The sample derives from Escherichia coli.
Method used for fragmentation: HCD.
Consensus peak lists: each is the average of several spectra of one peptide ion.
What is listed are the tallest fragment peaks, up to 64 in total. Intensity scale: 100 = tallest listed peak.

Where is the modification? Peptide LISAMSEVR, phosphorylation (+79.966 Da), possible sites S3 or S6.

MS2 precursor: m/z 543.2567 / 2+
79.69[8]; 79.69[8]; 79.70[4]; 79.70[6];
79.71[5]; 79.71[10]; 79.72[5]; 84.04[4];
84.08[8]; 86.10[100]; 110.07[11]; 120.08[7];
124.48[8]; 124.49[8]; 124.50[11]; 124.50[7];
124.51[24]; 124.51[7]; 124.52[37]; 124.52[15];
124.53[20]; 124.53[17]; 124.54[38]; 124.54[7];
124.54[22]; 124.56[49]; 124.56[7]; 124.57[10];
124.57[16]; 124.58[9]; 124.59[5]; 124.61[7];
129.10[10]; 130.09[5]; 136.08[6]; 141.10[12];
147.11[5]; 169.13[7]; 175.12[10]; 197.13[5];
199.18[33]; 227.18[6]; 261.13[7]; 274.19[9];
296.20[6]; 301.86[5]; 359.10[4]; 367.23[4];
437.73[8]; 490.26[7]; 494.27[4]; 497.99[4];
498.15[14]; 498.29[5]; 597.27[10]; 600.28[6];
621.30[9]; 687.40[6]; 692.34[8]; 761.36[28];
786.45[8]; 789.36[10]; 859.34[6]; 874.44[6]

Site = S3; peptide = LIS(+79.97)AMSEVR. Supporting ion data: y4 at 490.26, y5 at 621.30 and y6 at 692.34. Fit: S3, not S6.

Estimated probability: 0.99
Assigned peaks: 86.10 -> imm. L/I | 199.18 -> a2 | 761.36 -> y7-H3PO4 | 175.12 -> y1 | 274.19 -> y2 | 621.30 -> y5 | 437.73 -> y8-H3PO4²⁺ | 692.34 -> y6 | 490.26 -> y4 | 859.34 -> y7 | 296.20 -> b3-H3PO4 | 227.18 -> b2 | 874.44 -> y8-H3PO4 | 367.23 -> b4-H3PO4 | 494.27 -> precursor-H3PO4²⁺ | 84.04 -> imm. E-H2O